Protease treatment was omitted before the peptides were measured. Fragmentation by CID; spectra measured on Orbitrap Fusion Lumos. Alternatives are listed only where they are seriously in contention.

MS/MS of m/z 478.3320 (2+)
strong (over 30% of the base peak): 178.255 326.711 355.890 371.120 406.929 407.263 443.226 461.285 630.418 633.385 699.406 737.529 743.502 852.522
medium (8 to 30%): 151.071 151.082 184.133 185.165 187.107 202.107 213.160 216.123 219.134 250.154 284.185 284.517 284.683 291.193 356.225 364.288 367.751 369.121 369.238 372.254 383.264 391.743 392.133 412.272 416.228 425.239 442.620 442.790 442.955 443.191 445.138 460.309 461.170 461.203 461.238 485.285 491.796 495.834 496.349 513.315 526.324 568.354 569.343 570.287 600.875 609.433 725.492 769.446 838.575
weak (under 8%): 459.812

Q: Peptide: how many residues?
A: Length: 9 residues.

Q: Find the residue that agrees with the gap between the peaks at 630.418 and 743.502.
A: The separation is 113.084, consistent with leucine or isoleucine (L/I) at residue mass 113.084.

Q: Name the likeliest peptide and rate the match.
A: IVIGIIKTV
Confidence: confident, 99%

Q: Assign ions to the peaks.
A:
ion	m/z
a2	185.165
b2	213.160
y2	219.134
y7²⁺	372.254
b4	383.264
y4	460.309
b5	496.349
b6	609.433
y6	630.418
y7-H2O	725.492
b7	737.529
y7	743.502
b8	838.575

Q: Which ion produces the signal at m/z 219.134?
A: m/z 219.134 is assigned as y2, that is, the last 2 residues (TV), charge 1+.

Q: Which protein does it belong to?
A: Guanylate cyclase soluble subunit beta-1 (GUCY1B1, Q02153), residues 145 to 153.